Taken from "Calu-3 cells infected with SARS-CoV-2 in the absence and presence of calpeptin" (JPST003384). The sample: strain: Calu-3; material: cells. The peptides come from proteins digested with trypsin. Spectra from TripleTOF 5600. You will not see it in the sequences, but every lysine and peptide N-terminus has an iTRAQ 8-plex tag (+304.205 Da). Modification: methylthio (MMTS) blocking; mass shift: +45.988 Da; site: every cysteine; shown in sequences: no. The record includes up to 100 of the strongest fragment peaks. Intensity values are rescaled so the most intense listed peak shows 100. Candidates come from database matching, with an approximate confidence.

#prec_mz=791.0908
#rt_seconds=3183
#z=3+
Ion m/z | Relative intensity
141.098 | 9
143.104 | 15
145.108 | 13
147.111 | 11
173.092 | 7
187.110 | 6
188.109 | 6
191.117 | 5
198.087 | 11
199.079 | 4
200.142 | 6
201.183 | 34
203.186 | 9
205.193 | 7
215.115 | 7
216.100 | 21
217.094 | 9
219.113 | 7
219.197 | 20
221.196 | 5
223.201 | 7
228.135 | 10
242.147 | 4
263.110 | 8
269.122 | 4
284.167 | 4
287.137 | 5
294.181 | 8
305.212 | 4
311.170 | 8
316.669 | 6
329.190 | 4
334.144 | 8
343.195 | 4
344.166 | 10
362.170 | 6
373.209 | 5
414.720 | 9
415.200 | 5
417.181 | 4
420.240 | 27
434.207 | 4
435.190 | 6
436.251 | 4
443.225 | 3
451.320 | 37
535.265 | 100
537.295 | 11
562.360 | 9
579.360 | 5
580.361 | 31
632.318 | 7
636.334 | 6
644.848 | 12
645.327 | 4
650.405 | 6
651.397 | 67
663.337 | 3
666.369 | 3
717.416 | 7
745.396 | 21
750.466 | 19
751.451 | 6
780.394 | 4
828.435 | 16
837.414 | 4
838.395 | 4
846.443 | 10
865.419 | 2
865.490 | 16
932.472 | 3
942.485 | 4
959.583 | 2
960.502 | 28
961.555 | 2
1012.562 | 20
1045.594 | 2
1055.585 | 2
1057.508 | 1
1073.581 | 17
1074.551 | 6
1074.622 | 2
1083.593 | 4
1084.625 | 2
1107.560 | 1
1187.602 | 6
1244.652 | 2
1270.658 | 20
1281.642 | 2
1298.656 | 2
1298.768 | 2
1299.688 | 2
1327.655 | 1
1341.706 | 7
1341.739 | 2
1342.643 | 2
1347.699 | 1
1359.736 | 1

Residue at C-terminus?
Lysine, i.e. K.

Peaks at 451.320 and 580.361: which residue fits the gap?
The step is 129.041; glutamate (E) has residue mass 129.043 and matches it.

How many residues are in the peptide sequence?
Peptide length = 16 residues.

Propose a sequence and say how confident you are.
1. DDPLTNLNTAFDVAEK (confident)

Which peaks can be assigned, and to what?
451.320 [y(1)]; 580.361 [y(2)]; 651.397 [y(3)]; 750.466 [y(4)]; 865.490 [y(5)]; 1012.562 [y(6)]; 1083.593 [y(7)]; 420.240 [b(1)]; 535.265 [b(2)]; 632.318 [b(3)]; 745.396 [b(4)]; 846.443 [b(5)]; 960.502 [b(6)]; 1073.581 [b(7)]; 1187.602 [b(8)]; 1281.642 [y(9)-NH3]; 828.435 [b(5)-H2O]; 942.485 [b(6)-H2O]; 1270.658 [b(9)-H2O]; 1341.706 [b(10)-H2O]; 173.092 [TA internal]; 191.117 [AF-CO internal]; 198.087 [TN-H2O internal]; 216.100 [TN internal]; 219.113 [AF internal]; 228.135 [NL internal]; 269.122 [NTA-H2O internal]; 287.137 [NTA internal]; 362.170 [FDV internal]; 435.190 [TAFD internal]; 443.225 [TNLN internal]; 305.212 [intact tag]